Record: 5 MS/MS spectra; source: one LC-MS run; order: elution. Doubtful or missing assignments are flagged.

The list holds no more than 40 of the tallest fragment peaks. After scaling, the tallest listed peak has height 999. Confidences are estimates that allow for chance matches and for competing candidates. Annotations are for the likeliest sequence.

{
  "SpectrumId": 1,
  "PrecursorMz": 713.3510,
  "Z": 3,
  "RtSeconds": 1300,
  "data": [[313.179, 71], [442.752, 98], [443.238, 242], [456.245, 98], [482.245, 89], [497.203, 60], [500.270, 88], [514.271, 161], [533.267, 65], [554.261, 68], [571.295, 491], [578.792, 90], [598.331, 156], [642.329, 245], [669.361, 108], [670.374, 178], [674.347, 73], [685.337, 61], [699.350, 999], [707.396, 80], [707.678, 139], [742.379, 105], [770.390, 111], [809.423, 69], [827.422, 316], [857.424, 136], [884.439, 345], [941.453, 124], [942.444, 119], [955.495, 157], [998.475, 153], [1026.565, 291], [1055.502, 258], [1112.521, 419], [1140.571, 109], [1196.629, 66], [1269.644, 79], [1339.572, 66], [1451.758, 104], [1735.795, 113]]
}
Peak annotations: y5 at 443.24, y6 +A at 514.27, y7 +G at 571.30, y8 +A at 642.33, y9 +G at 699.35, y10 +A at 770.39, y12 +GG at 884.44, y13 +G at 941.45, y14 +G at 998.48, y15 +G at 1055.50, y16 +G at 1112.52, b8 at 598.33, b9 +A at 669.36, b11 +AS at 827.42, b13 +GA at 955.50, b16 +AGG at 1140.57, y7-NH3 at 554.26, y25-H2O at 1735.80, b11-H2O at 809.42, b15-H2O++ at 533.27, precursor-NH3+++ at 707.68
Best candidate: GKGAAAAAAASGAAGGGGGGAGAGAPGGGR (0.99)

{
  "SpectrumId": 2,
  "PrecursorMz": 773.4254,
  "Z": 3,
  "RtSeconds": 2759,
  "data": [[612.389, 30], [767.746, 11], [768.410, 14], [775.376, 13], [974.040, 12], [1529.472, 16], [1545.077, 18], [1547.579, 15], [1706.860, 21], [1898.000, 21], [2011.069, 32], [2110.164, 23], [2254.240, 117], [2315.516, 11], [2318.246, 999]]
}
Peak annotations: y5 at 612.39, y17 at 1898.00, y18 +I at 2011.07, y19 +V at 2110.16, b16 at 1706.86, precursor-NH3+++ at 767.75, precursor at 2318.25
Best candidate: AHVIVM[+15.9949]AATNRPNSIDPALRR (0.60)

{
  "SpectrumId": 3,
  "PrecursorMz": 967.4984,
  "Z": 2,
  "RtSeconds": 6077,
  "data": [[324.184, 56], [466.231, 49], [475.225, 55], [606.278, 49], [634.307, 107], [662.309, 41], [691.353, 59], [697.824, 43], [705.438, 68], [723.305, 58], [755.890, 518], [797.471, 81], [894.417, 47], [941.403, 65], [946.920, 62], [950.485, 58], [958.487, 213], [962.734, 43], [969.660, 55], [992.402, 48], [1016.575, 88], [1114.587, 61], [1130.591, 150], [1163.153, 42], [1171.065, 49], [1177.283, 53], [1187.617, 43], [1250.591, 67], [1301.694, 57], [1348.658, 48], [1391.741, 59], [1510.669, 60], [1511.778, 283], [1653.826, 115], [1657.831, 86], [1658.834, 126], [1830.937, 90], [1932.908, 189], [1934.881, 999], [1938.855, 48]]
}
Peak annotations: y10 at 1130.59, y11 +G at 1187.62, b5 at 634.31, precursor-H2O++ at 958.49
Best candidate: EVLEYLGNPANYPVSIR (0.60)

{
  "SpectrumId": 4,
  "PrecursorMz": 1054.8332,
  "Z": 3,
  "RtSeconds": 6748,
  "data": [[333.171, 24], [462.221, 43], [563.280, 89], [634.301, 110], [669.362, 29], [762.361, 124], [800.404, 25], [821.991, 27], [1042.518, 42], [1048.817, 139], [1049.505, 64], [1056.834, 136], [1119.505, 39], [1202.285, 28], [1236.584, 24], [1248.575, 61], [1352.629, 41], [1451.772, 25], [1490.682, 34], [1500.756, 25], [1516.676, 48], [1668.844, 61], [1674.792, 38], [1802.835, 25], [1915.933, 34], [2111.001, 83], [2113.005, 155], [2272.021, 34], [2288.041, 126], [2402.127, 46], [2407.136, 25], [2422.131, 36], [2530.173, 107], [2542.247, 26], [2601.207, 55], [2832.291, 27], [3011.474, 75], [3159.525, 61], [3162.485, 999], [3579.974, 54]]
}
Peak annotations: y10 at 1049.51, y22 at 2407.14, b21 at 2288.04, b22 +N at 2402.13, precursor-H2O+++ at 1048.82, precursor at 3162.49
Best candidate: EAVSQLQTDSEPKFHSESLSSNPSSFAPR (0.60)
Probable second peptide in the scan: ALEQQVEEM[+15.9949]KTQLEELEDELQATEDAK, 3+, precursor 1055.17. Ions: y4 at 462.22, y6 at 634.30, y7 at 762.36, y13 at 1490.68, b16 at 1915.93, b21 at 2530.17, b22 at 2601.21

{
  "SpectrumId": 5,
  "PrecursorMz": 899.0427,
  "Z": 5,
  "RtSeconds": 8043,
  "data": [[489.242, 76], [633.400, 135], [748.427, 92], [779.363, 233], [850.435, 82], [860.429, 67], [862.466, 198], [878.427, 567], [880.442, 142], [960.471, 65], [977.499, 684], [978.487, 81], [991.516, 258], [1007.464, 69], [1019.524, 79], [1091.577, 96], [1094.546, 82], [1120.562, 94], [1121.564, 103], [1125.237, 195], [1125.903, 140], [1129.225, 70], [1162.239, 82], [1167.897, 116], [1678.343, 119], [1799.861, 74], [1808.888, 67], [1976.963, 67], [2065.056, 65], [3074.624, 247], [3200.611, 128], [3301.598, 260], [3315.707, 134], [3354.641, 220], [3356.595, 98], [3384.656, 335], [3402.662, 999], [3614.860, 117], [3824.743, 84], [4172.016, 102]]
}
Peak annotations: y5 at 633.40, y6 +D at 748.43, y7 +N at 862.47, y8 +D at 977.50, y28 at 3200.61, b7 at 779.36, b8 +V at 878.43, b9 +L at 991.52, b10 +E at 1120.56, b16 at 1808.89, y8-NH3 at 960.47, y30-NH3 at 3354.64, b8-H2O at 860.43, b18-NH3 at 1976.96, b31-NH3 at 3384.66, a8 at 850.44, b10 iso1 at 1121.56
Best candidate: LGEHNIDVLEGNEQFINAAKIITHPNFNGNTLDNDIM[+15.9949]LIK (0.90)

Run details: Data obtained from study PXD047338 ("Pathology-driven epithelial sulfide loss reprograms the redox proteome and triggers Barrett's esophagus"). Sample species: Homo sapiens. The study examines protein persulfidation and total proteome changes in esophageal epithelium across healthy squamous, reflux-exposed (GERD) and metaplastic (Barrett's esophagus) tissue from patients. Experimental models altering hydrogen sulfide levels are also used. Sample details: material: esophageal biopsy. Peptides were generated by digestion with trypsin. Measured on timsTOF Pro 2.